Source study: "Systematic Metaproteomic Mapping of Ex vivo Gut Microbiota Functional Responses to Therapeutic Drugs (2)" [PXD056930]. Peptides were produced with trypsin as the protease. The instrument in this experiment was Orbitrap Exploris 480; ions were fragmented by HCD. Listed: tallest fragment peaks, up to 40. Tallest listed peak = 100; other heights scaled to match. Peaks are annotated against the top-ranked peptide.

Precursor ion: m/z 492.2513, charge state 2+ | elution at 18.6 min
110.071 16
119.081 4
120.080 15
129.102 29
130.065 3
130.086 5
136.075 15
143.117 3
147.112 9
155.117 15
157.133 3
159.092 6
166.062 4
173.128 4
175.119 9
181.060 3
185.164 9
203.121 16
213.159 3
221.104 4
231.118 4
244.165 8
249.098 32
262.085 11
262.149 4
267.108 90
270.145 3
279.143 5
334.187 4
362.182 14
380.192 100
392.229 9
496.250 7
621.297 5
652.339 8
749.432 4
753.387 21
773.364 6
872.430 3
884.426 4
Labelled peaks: 175.119 y1, 496.250 y4, 652.339 y6, 753.387 y7, 884.426 y8, 231.118 b2, 203.121 a2, 136.075 imm(Y)
Candidate: VMTGVYTGR
Reliability: 90%
Formula: C42H70N12O13S | Theoretical neutral mass: 982.4906 Da | Explained intensity: 16% | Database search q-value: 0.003 | Observed mass: 982.488 Da | Termini: one end was not made by the enzyme | Stretches of unproven order: G4-V5, Y6-G8